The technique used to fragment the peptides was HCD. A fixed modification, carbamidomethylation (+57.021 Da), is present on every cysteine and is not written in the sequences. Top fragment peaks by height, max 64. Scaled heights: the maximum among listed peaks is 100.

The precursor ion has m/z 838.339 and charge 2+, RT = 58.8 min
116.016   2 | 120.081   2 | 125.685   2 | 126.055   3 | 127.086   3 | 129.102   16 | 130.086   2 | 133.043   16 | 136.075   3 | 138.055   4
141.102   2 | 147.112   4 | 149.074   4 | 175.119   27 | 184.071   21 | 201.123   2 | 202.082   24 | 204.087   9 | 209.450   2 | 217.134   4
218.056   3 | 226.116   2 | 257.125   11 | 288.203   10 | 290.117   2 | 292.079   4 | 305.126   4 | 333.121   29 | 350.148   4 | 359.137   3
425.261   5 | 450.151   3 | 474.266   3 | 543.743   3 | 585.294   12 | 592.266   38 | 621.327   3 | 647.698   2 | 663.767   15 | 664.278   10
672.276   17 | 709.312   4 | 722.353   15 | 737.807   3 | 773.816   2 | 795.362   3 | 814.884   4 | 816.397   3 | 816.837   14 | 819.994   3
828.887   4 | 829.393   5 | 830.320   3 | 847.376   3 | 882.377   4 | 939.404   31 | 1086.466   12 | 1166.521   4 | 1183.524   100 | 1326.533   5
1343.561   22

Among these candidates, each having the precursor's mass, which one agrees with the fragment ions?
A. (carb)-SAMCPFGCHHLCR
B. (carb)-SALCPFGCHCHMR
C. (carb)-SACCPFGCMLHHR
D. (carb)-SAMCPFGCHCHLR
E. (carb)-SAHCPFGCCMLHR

The answer is (carb)-SAMCPFGCHCHLR, option D. Per candidate, the matched b and y ions number 14 for A, 3 for B, 3 for C, 16 for D and 4 for E.

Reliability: 0.99
Annotation:
m/z 120.081: imm F
m/z 133.043: imm C(cam)
m/z 175.119: y1
m/z 184.071: b2-H2O
m/z 202.082: b2
m/z 288.203: y2
m/z 292.079: internal MC
m/z 305.126: a3
m/z 333.121: b3
m/z 425.261: y3
m/z 543.743: y8²⁺
m/z 585.294: y4
m/z 592.266: y9²⁺
m/z 663.767: y10-NH3²⁺
m/z 672.276: y10²⁺
m/z 722.353: y5
m/z 737.807: y11²⁺
m/z 882.377: y6
m/z 939.404: y7
m/z 1086.466: y8
m/z 1183.524: y9
m/z 1326.533: y10-NH3
m/z 1343.561: y10